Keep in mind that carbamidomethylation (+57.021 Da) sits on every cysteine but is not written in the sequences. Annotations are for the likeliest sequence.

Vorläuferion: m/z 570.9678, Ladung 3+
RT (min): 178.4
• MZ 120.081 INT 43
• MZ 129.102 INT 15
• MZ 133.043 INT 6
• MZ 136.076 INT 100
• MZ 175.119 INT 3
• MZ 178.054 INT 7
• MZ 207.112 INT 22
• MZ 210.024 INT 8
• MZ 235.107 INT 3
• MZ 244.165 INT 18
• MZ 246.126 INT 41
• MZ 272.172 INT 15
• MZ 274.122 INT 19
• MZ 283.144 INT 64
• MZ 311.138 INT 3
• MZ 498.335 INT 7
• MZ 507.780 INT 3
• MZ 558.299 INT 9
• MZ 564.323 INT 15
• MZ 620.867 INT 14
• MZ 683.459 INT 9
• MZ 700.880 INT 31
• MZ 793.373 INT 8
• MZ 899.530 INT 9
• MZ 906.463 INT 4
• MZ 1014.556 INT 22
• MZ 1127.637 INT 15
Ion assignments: 175.119 is y1 +R, 272.172 is y2 +P, 498.335 is y4 +LL, 683.459 is y6 +GK, 899.530 is y8 +SE, 1014.556 is y9 +D, 507.780 is y9^2+, 1127.637 is y10 +L, 564.323 is y10^2+, 620.867 is y11^2+ +L, 700.880 is y12^2+ +C, 311.138 is b2 +YF, 283.144 is a2, 246.126 is CL-28 internal, 274.122 is CL internal, 120.081 is Imm-F, 133.043 is Imm-C(cam), 136.076 is Imm-Y
Candidate sequences:
1) YFCLLDSEGKLLPR (0.99)
PTMs: only the fixed ones
Precursor error: +0.3 ppm
Protein: Glycine--tRNA ligase beta subunit (glyS, Q88RR9)
Position in protein: 282-295
Protein's organism: Pseudomonas putida

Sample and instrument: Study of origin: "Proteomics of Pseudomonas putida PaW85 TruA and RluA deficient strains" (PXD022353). Sample species: Pseudomonas putida KT2440. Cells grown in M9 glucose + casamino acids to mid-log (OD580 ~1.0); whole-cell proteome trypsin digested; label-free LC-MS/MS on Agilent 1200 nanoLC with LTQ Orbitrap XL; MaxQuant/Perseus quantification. The sample: strain: PaW85 (KT2440 isogenic); material: whole cells; genotype: wild type; medium: M9 glucose + casamino acids; time: mid-log phase. Protease: trypsin. Mass spectrometer used: LTQ Orbitrap XL.